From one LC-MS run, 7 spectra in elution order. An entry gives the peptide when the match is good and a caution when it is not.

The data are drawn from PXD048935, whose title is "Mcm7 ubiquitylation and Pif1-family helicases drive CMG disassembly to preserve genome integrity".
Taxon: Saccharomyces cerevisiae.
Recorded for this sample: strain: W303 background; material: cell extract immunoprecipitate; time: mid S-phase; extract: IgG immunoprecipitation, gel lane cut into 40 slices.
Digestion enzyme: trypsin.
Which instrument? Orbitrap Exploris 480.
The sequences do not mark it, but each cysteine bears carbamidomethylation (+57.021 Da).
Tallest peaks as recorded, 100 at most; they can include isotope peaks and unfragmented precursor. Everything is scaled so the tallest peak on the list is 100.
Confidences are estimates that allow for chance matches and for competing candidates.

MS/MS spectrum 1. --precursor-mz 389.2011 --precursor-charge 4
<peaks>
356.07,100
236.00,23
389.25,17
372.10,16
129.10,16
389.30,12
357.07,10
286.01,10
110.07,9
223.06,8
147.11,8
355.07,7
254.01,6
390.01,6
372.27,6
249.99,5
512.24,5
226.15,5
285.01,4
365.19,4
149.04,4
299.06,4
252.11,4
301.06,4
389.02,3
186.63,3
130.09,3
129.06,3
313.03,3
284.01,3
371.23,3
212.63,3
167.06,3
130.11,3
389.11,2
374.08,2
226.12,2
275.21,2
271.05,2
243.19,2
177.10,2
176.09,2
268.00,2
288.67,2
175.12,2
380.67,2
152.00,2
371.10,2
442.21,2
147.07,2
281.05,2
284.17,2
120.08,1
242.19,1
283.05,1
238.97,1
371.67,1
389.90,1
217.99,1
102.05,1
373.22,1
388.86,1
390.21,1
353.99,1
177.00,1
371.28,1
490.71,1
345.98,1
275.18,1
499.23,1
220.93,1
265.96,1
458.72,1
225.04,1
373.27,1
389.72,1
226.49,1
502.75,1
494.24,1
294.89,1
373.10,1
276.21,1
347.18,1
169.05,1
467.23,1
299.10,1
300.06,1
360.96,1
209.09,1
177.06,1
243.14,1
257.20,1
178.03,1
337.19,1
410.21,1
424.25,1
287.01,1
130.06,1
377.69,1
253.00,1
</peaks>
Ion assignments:
  147.11 y1 +K
  275.21 y2 +K
  372.27 y3 +P
  186.63 y3 2+
  252.11 b2 +HN
  365.19 b3 +I
  512.24 b4 +M[Oxidation]
  377.69 b6 2+ +KN
  442.21 b7 2+ +E
  499.23 b8 2+ +N
  129.10 y1-H2O
  130.09 y1-NH3
  257.20 y2-H2O
  347.18 b3-H2O
  490.71 b8-NH3 2+
  102.05 immonium E
  110.07 immonium H
  130.11 y1-H2O isotope
  276.21 y2 isotope
  373.27 y3 isotope
Ranked matches: {"HNIM[Oxidation]KNENANPKK": "fairly high, 90%"}
Modified residues: oxidation on M4
Backbone bonds with an ion: 9 of 12
Source protein: Cell division control protein 53 (CDC53, Q12018)
Taxon: Saccharomyces cerevisiae

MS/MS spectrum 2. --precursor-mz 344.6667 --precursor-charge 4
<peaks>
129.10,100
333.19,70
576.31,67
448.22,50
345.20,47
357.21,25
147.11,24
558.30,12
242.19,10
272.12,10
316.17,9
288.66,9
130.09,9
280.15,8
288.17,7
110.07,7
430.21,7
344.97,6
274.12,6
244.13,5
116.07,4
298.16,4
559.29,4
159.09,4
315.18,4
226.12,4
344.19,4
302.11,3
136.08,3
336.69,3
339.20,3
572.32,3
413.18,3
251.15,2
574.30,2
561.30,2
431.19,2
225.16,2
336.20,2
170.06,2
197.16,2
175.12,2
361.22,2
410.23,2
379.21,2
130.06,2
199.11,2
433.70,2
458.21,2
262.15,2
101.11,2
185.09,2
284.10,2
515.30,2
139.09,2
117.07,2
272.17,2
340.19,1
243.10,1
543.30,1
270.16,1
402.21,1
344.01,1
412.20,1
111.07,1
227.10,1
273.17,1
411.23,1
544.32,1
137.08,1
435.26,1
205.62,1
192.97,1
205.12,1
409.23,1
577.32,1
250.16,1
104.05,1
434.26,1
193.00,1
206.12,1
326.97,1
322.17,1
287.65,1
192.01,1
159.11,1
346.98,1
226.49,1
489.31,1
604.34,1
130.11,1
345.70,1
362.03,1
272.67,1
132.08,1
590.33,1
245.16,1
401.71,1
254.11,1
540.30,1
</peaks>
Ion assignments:
  175.12 y1 +R
  262.15 y2 +S
  361.22 y3 +V
  489.31 y4 +K
  245.16 y4 2+
  604.34 y5 +D
  433.70 y7 2+ +DM[Oxidation]
  251.15 b2 +LH
  379.21 b3 +Q
  401.71 y7-CH4SO 2+
  101.11 immonium K
  104.05 immonium M
  110.07 immonium H
  111.07 immonium H isotope
Ranked matches: {"LHQMDM[Oxidation]DKVSR": "medium, 80%", "LHQM[Oxidation]DMDKVSR": "very low, 10%"}
Source protein: DNA replication licensing factor MCM2 (MCM2, P29469)
Taxon: Saccharomyces cerevisiae

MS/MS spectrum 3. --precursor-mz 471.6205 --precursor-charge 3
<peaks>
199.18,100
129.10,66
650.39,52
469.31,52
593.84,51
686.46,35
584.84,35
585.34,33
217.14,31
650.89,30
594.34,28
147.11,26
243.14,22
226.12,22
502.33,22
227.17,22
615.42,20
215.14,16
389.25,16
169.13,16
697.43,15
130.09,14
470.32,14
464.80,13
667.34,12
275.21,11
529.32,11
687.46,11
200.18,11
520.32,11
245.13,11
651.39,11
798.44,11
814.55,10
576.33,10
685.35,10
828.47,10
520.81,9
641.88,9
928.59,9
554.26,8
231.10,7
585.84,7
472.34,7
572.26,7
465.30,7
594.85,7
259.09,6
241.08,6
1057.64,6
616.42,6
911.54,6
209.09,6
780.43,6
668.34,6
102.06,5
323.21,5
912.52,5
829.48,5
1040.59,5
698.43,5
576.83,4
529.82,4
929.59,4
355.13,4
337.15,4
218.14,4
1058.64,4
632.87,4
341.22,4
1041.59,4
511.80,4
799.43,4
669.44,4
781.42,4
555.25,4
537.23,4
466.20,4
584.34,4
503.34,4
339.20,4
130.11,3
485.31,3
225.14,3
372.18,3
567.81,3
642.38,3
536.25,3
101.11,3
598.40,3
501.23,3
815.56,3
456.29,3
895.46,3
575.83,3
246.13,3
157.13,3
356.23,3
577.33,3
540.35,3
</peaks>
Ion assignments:
  147.11 y1 +K
  275.21 y2 +K
  389.25 y3 +N
  502.33 y4 +L
  615.42 y5 +I
  686.46 y6 +A
  814.55 y7 +K
  928.59 y8 +N
  464.80 y8 2+
  1057.64 y9 +E
  529.32 y9 2+
  593.84 y10 2+ +E
  650.39 y11 2+ +L
  227.17 b2 +LL
  798.44 b7
  911.54 b8 +I
  129.10 y1-H2O
  130.09 y1-NH3
  485.31 y4-NH3
  598.40 y5-NH3
  669.44 y6-NH3
  456.29 y8-NH3 2+
  520.32 y9-H2O 2+
  520.81 y9-NH3 2+
  584.84 y10-H2O 2+
  641.88 y11-NH3 2+
  780.43 b7-H2O
  199.18 a2
  231.10 internal EE-CO
  241.08 internal EE-H2O
  243.14 internal NK
  259.09 internal EE
  341.22 internal ILN
  356.23 internal LNK
  372.18 internal LEE
  469.31 internal ILNK
  501.23 internal EENK
  101.11 immonium K
  102.06 immonium E
  130.11 y1-H2O isotope
  200.18 a2 isotope
  465.30 y8 2+ isotope
  470.32 internal ILNK isotope
  503.34 y4 isotope
  529.82 y9 2+ isotope
  585.34 y10-H2O 2+ isotope
  585.84 y10-H2O 2+ 2nd isotope
  594.34 y10 2+ isotope
  594.85 y10 2+ 2nd isotope
  616.42 y5 isotope
  642.38 y11-NH3 2+ isotope
  650.89 y11 2+ isotope
  651.39 y11 2+ 2nd isotope
  687.46 y6 isotope
  781.42 b7-H2O isotope
  815.56 y7 isotope
  929.59 y8 isotope
  1058.64 y9 isotope
Ranked matches: {"LLEENKAILNKK": "high, 99%"}
Modified residues: none
Backbone bonds with an ion: 11 of 11
Source protein: DNA polymerase alpha-binding protein (CTF4, Q01454)
Taxon: Saccharomyces cerevisiae

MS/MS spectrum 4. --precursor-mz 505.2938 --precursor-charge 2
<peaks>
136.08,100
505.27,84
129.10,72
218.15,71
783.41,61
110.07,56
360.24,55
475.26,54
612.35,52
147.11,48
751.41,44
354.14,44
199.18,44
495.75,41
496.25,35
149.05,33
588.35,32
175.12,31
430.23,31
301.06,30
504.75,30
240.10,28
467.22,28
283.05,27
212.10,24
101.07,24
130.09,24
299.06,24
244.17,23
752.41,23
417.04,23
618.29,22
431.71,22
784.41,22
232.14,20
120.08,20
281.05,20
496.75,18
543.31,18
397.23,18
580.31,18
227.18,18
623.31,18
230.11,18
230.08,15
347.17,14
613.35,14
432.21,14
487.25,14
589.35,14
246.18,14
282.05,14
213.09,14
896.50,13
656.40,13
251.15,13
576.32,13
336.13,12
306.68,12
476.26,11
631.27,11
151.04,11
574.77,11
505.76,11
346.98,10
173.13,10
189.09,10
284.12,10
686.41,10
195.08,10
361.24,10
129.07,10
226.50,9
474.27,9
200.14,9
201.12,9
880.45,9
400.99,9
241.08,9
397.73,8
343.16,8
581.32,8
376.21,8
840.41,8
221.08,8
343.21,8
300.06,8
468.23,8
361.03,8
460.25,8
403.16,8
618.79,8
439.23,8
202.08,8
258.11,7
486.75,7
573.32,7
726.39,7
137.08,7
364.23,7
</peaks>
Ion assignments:
  175.12 y1 +R
  343.21 y3 +AP
  612.35 y6 +PTA
  306.68 y6 2+
  726.39 y7 +N
  783.41 y8 +G
  896.50 y9 +L
  227.18 b2 +IL
  199.18 a2
  613.35 y6 isotope
  784.41 y8 isotope
Ranked matches: {"ILGNPTAAPR": "fairly high, 90%"}
Modified residues: none
Backbone bonds with an ion: 6 of 9
Source protein: Transcription factor MBP1 (MBP1, P39678)
Taxon: Saccharomyces cerevisiae

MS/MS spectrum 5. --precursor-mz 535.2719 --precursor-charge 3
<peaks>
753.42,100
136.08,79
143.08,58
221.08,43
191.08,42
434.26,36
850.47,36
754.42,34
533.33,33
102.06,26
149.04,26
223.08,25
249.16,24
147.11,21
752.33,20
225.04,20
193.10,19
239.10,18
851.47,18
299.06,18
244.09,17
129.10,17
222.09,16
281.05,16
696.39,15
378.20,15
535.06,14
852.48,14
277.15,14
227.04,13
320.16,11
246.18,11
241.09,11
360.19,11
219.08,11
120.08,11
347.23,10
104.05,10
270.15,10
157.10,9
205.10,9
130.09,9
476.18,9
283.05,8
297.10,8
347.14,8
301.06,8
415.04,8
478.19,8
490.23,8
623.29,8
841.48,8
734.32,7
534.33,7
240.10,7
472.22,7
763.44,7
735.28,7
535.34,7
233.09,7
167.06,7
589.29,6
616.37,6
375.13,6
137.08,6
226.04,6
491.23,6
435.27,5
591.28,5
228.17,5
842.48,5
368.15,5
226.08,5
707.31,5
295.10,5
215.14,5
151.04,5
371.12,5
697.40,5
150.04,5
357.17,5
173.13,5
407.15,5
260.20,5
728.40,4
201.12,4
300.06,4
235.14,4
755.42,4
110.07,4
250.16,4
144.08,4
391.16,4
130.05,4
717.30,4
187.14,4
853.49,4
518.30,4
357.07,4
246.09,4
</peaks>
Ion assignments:
  147.11 y1 +K
  246.18 y2 +V
  347.23 y3 +T
  434.26 y4 +S
  533.33 y5 +V
  696.39 y6 +Y
  753.42 y7 +G
  277.15 b2 +YL
  378.20 b3 +T
  623.29 b5 +MN
  752.33 b6 +E
  129.10 y1-H2O
  130.09 y1-NH3
  228.17 y2-H2O
  360.19 b3-H2O
  734.32 b6-H2O
  249.16 a2
  320.16 internal VGY
  347.14 internal TMN
  375.13 internal MNE
  476.18 internal TMNE
  102.06 immonium E
  104.05 immonium M
  136.08 immonium Y
  137.08 immonium Y isotope
  250.16 a2 isotope
  435.27 y4 isotope
  534.33 y5 isotope
  697.40 y6 isotope
  754.42 y7 isotope
  755.42 y7 2nd isotope
Ranked matches: {"YLTMNEVGYVSTVK": "high, 99%"}
Modified residues: none
Backbone bonds with an ion: 11 of 13
Source protein: DNA polymerase alpha-binding protein (CTF4, Q01454)
Taxon: Saccharomyces cerevisiae

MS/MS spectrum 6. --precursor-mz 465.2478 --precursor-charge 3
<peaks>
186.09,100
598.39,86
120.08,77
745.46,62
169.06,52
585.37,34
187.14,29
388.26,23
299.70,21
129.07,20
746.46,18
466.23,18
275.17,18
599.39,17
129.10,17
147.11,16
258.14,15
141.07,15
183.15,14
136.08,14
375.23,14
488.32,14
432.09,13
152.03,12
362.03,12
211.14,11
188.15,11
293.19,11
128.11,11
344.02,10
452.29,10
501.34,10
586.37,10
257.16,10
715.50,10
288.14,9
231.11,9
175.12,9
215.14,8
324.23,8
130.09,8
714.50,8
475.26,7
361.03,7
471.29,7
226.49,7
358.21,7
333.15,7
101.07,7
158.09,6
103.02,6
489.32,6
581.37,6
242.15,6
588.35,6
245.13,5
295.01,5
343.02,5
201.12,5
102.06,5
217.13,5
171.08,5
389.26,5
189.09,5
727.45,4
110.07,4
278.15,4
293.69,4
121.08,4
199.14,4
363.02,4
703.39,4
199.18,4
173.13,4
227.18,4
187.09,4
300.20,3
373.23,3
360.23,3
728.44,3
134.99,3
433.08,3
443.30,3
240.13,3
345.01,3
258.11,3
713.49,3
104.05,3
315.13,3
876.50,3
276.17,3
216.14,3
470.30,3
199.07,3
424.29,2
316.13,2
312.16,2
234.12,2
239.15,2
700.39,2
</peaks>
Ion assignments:
  175.12 y1 +R
  375.23 y3 +TV
  488.32 y4 +I
  585.37 y5 +P
  293.19 y5 2+
  876.50 y8 +GSF
  158.09 y1-NH3
  257.16 y2-NH3
  358.21 y3-NH3
  470.30 y4-H2O
  471.29 y4-NH3
  199.07 b2-H2O
  312.16 b3-H2O
  102.06 a1
  189.09 a2
  120.08 immonium F
  121.08 immonium F isotope
  293.69 y5 2+ isotope
  489.32 y4 isotope
  586.37 y5 isotope
Ranked matches: {"ESISTGSFPITVR": "fairly high, 90%"}
Modified residues: none
Backbone bonds with an ion: 5 of 12
Source protein: DNA replication licensing factor MCM2 (MCM2, P29469)
Taxon: Saccharomyces cerevisiae
Likely interfering peptide: GQFPLLQK, 2+, precursor 465.77. Ions: y1 147.11, b2 186.09, y2 275.17, b3 333.15, y3 388.26, y4 501.34, y5 598.39, y6 745.46

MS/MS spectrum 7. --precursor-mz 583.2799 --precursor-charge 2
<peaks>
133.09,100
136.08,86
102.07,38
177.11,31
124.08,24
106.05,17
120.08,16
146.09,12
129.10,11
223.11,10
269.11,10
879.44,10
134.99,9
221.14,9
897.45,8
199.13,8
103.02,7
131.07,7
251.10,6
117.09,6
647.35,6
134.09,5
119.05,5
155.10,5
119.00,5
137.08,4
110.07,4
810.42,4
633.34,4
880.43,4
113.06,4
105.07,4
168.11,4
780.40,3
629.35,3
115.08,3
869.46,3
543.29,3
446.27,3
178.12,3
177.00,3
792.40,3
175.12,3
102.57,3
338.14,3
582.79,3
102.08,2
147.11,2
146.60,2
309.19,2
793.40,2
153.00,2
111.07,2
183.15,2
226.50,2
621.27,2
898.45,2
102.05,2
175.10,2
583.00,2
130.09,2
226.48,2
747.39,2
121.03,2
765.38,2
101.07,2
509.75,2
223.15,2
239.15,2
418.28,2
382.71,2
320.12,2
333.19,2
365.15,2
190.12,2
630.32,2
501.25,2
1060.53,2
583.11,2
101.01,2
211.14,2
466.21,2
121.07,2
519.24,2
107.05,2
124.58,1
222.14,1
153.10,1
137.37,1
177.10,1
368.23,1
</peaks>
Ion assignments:
  106.05 y1 +S
  269.11 y2 +Y
  333.19 b3 +KFG
  446.27 b4 +I
  647.35 b6 +NS
  810.42 b7 +Y
  897.45 b8 +S
  251.10 y2-H2O
  338.14 y3-H2O
  543.29 b5-NH3
  629.35 b6-H2O
  630.32 b6-NH3
  792.40 b7-H2O
  793.40 b7-NH3
  879.44 b8-H2O
  120.08 immonium F
  136.08 immonium Y
  137.08 immonium Y isotope
  898.45 b8 isotope
Ranked matches: {"KFGINSYSYS": "high, 99%"}
Modified residues: none
Backbone bonds with an ion: 6 of 9
Source protein: Protein DIA2 (DIA2, Q08496)
Taxon: Saccharomyces cerevisiae